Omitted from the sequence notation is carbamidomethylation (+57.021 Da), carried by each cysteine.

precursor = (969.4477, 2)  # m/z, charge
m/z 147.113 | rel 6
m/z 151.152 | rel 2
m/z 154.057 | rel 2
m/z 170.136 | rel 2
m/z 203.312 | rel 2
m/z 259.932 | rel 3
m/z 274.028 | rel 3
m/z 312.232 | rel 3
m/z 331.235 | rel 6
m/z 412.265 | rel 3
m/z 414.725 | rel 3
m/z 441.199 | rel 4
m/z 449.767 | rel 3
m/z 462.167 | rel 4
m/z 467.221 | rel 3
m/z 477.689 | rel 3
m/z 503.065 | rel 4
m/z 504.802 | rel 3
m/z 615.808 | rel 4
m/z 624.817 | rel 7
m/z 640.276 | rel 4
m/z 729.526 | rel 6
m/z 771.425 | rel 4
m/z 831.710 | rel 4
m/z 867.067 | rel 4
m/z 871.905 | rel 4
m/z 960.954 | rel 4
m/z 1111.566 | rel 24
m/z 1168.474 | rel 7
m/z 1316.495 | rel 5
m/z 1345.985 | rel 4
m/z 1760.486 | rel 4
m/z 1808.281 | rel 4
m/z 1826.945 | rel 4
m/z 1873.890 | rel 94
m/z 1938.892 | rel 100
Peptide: [Acetyl]-M[Oxidation]NGTLDHPDQPDLDAIK
Confidence in the match: probable
Modifications: acetylation on the N-terminus and oxidation on M1
Formula: C81H128N22O31S
Calculated mass: 1936.8837 Da
Precursor mass error: -1.4 ppm
Share of listed intensity explained: 16%
Taxon: Mus musculus
Order not shown by the fragments: M1-T4, L5-D6, P8-Q10, P11-D14, A15-I16
Ion assignments: y1 at 147.113, y3 at 331.235, b4 at 462.167, y11-H2O^2 at 615.808, y11^2 at 624.817, y7 at 771.425, y10 at 1111.566

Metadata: The sample originates from Mus musculus. Recorded for this sample: material: RNA pull-down eluate from differentiated neuronal cell lysate; extract: desthiobiotinylated RNA affinity purification. The peptides result from digestion with trypsin. Which instrument? Q Exactive HF. Note that fragments of known charge are reported as if singly charged.